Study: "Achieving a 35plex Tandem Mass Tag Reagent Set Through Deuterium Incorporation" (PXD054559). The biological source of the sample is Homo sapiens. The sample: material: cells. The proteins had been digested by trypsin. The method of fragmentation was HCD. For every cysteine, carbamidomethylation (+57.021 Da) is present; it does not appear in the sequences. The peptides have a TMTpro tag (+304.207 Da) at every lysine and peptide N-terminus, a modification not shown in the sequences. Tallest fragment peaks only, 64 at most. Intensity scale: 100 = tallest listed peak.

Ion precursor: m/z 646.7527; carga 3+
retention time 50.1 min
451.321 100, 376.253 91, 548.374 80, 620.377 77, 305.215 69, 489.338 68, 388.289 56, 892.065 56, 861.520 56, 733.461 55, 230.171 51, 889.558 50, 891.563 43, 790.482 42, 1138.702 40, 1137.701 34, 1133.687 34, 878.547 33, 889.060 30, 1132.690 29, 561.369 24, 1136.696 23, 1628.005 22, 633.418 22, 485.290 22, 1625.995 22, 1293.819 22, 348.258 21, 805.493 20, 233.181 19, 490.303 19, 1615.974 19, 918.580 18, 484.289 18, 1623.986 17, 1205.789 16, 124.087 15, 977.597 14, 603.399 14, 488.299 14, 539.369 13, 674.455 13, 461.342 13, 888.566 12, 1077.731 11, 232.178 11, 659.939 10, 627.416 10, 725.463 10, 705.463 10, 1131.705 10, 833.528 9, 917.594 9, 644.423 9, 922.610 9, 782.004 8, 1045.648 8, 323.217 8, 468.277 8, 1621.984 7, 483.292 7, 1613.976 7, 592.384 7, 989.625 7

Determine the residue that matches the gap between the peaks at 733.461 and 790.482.
The spacing comes out at 57.021. That corresponds to glycine (G), residue mass 57.021.

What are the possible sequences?
AIMLGAKPPK
How sure: almost certain, 99%

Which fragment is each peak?
y(1) 451.32, y(2) 548.37, y(3)++ 323.22, y(4) 1077.73, y(4)++ 539.37, y(6) 1205.79, y(6)++ 603.40, y(7)++ 659.94, y(8)++ 725.46, y(9)++ 782.00, b(1) 376.25, b(2) 489.34, b(3) 620.38, b(4) 733.46, b(5) 790.48, b(6) 861.52, b(7) 1293.82, y(3)-H2O 627.42, a(1) 348.26, a(2) 461.34, a(3) 592.38, a(4) 705.46, a(6) 833.53, internal GAK 561.37, internal LGAK 674.46, cleaved tag 305.22

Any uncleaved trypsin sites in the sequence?
No site was missed.